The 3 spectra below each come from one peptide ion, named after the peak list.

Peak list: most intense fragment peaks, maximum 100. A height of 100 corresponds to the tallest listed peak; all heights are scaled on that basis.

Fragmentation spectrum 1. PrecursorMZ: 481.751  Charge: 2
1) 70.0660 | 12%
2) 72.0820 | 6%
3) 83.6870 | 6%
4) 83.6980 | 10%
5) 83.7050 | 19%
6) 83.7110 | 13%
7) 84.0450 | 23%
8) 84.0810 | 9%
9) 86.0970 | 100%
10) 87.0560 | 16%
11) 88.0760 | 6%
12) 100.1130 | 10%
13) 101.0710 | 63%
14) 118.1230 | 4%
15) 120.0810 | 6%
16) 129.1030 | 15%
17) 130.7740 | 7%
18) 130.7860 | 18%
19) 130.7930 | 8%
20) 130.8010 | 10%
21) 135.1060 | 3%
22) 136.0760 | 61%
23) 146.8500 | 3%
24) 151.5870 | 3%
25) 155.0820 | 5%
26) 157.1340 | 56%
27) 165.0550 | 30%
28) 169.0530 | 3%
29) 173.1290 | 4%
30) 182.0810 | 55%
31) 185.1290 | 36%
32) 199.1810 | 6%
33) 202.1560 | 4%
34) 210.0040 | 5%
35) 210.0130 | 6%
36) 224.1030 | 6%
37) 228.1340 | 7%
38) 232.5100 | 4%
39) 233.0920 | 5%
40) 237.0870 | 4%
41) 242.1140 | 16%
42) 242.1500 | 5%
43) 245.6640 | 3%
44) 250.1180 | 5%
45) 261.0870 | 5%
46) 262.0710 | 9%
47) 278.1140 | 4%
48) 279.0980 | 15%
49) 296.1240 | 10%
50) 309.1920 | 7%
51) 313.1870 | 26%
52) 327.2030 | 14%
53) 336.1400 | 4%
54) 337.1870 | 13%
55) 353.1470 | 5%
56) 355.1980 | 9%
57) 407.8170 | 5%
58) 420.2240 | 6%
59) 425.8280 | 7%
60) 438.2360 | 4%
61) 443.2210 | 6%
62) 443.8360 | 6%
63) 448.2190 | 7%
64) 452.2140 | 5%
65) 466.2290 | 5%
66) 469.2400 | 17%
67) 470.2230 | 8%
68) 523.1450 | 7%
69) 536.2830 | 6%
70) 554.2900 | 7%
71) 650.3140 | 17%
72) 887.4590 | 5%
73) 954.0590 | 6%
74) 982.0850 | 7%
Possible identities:
- AIQPGSINY	secure, 99%
Annotation:
70.0660 → Imm-P
84.0450 → Imm-Q-17
86.0970 → Imm-L/I
87.0560 → Imm-N
101.0710 → Imm-Q
136.0760 → Imm-Y
155.0820 → int(PG)
157.1340 → a2
182.0810 → y1
185.1290 → b2
224.1030 → int(PGS-18)
228.1340 → int(IN)
242.1140 → int(PGS)
242.1500 → int(IQ)
278.1140 → y2-18
279.0980 → y2-17
296.1240 → y2
313.1870 → b3
355.1980 → int(PGSI)
469.2400 → int(PGSIN)
536.2830 → b6-18
554.2900 → b6
650.3140 → y6

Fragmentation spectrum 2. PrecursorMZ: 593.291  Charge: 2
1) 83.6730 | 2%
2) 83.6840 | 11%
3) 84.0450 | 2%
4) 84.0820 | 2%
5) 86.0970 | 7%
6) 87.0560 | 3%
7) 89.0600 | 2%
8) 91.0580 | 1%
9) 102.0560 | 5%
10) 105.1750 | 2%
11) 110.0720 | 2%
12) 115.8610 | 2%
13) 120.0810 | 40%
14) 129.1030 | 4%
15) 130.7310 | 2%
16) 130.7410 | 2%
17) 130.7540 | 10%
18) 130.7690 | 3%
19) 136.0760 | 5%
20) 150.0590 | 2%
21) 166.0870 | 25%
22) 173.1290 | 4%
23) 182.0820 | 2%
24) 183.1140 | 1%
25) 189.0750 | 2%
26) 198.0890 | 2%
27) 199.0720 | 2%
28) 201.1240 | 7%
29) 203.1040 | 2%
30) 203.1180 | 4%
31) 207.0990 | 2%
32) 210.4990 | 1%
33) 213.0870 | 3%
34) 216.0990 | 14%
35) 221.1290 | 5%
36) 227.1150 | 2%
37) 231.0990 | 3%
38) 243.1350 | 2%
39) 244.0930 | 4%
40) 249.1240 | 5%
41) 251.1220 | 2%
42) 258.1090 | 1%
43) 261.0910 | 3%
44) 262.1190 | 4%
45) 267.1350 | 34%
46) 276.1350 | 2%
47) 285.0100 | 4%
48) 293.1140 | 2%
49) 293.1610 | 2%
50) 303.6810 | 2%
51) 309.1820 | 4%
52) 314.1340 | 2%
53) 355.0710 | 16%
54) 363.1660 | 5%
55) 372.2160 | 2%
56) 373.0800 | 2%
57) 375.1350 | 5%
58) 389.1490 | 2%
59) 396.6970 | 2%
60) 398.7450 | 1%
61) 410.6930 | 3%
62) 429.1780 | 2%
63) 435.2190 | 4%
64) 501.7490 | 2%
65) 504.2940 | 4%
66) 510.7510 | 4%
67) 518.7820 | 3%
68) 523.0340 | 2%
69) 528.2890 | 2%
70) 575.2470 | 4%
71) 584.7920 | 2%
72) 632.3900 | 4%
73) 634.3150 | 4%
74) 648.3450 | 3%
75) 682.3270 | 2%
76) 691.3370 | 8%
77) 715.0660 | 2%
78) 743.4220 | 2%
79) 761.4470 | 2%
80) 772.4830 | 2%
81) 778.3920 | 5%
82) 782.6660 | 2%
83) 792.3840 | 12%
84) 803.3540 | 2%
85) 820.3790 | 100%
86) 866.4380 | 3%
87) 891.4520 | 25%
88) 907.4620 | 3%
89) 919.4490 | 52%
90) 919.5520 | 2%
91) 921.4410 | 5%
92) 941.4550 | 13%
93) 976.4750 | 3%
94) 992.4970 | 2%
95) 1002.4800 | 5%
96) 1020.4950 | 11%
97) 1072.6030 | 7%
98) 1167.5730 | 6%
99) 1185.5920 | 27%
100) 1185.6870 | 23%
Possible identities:
- FMRQAGEVTF	secure, 99%
Annotation:
84.0450 → Imm-E-18
102.0560 → Imm-E
120.0810 → Imm-F
166.0870 → y1
173.1290 → int(VT-28)
183.1140 → int(VT-18)
201.1240 → int(VT)
249.1240 → y2-18
251.1220 → a2
258.1090 → int(AGE)
267.1350 → y2
410.6930 → b7^2
435.2190 → b3
501.7490 → b9-18^2
510.7510 → b9^2
634.3150 → b5
691.3370 → b6
792.3840 → a7
803.3540 → b7-17
820.3790 → b7
891.4520 → a8
907.4620 → y8
919.4490 → b8
992.4970 → a9
1002.4800 → b9-18
1020.4950 → b9

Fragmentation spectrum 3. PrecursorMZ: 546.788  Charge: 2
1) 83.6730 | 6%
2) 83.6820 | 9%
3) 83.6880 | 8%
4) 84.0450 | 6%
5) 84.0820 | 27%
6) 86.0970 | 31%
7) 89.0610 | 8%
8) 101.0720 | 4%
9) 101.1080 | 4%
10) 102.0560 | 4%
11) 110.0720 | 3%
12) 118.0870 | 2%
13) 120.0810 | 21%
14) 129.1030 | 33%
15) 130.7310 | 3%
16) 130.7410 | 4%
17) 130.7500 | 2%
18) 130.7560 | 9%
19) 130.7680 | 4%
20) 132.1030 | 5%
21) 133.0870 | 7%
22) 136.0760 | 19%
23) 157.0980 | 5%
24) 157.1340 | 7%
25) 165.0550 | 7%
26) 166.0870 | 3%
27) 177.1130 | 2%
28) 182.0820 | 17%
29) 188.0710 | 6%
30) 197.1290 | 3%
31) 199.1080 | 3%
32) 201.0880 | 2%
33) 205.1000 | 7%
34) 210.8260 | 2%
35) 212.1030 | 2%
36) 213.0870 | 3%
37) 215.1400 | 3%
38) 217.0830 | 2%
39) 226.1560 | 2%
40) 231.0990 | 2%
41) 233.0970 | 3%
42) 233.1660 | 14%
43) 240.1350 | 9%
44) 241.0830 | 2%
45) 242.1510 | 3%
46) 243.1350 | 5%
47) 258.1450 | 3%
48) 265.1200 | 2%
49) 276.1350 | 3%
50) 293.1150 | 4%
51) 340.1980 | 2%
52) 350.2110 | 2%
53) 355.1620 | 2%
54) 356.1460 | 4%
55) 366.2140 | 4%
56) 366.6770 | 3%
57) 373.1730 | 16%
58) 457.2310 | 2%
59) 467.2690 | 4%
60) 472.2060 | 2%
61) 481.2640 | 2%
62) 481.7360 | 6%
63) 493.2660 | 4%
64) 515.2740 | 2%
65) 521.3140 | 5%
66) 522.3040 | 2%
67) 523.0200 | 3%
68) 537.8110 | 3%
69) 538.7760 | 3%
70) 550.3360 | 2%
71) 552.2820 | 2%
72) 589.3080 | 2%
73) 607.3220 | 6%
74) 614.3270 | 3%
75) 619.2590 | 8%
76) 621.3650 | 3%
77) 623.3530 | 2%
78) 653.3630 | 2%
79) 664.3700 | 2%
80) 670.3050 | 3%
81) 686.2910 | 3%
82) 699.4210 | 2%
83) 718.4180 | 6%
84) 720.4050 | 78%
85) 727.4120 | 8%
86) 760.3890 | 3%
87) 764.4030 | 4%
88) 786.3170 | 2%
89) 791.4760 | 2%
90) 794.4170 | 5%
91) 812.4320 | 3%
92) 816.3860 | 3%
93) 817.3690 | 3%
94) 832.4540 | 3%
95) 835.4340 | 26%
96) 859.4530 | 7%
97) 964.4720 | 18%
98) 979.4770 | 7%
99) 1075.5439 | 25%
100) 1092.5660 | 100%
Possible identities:
- KEDPTSFRL	secure, 99%
Annotation:
84.0450 → Imm-E-18
84.0820 → Imm-K-17
86.0970 → Imm-L/I
101.1080 → a1
102.0560 → Imm-E
120.0810 → Imm-F
132.1030 → y1
240.1350 → b2-18
258.1450 → b2
355.1620 → b3-18
356.1460 → b3-17
373.1730 → b3
522.3040 → y4
589.3080 → int(PTSFR)
623.3530 → y5
720.4050 → y6
835.4340 → y7
964.4720 → y8
1092.5660 → parent

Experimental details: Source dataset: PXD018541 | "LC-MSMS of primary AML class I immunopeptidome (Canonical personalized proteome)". The analysed material came from Homo sapiens. About 98 million thawed leukemic blasts were snap-frozen. MHC class I peptides were immunopurified and analysed by label-free LC-MS/MS on a Q Exactive HF, mostly in two technical replicates per sample. The peptides were not produced by a protease digestion step. Analysis was carried out on Q Exactive HF.